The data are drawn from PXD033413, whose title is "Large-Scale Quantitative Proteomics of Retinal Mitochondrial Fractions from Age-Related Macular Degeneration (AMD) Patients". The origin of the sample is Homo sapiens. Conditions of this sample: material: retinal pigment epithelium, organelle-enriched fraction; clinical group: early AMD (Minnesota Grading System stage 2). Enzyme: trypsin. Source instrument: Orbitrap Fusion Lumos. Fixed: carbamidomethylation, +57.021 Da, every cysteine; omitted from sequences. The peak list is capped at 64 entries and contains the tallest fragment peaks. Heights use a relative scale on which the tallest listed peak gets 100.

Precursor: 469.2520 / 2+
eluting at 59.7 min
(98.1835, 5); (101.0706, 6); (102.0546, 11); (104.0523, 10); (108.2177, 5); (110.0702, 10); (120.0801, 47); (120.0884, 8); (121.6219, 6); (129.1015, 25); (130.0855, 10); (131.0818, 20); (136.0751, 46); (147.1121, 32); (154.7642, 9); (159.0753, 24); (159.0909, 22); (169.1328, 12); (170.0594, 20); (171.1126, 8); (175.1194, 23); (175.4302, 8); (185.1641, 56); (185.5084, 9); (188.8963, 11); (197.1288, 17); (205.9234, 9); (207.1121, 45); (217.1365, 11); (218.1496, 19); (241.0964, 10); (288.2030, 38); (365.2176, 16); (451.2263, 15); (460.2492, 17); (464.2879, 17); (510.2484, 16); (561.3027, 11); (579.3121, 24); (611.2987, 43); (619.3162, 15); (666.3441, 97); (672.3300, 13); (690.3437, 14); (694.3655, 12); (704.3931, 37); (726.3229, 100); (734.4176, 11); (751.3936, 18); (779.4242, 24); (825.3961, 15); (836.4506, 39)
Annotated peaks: 120.08 -> F immonium, 129.10 -> y1-H2O, 130.09 -> y1-NH3, 131.08 -> a2, 147.11 -> y1, 159.08 -> b2, 218.15 -> y2, 365.22 -> y3, 460.25 -> precursor-H2O++, 464.29 -> y4, 561.30 -> y5-H2O, 579.31 -> y5, 666.34 -> y6, 779.42 -> y7, 836.45 -> y8
Leading candidate: TGISDVFAK
Estimated confidence: 0.99
Next best: -
Molecular formula: C42H68N10O14 | Monoisotopic mass: 936.4916 Da | Matched intensity: 37% | Cleavages seen: 8 of 8 | Precursor neutral mass: 936.489 Da | Order not fixed by the main ion series: none